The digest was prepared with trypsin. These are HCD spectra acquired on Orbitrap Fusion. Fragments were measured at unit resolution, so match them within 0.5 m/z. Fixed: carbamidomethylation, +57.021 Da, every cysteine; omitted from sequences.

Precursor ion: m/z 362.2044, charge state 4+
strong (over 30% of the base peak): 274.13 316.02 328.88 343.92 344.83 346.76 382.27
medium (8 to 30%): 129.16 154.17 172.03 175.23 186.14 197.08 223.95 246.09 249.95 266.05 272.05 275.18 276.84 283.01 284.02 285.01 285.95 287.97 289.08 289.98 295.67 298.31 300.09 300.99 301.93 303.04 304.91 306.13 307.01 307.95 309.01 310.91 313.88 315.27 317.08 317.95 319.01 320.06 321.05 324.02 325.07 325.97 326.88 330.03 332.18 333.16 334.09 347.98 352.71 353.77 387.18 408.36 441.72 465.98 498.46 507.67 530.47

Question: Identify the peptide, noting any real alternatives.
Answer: GRPYRGKDELVR (almost certain)

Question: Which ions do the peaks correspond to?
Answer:
175.23  y1
186.14  a2
274.13  y2
316.02  b5++ or y5++
343.92  b6++
387.18  y3
408.36  b7++
465.98  b8++
530.47  b9++

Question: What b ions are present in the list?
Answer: b6, b7, b8 and b9.

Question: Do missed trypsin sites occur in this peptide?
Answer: 2 found, after R5 and K7.

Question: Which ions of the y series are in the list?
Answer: y1, y2 and y3.

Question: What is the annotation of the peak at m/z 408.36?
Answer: The annotation at m/z 408.36 is b7++, which stands for the first 7 residues (GRPYRGK), charge 2+.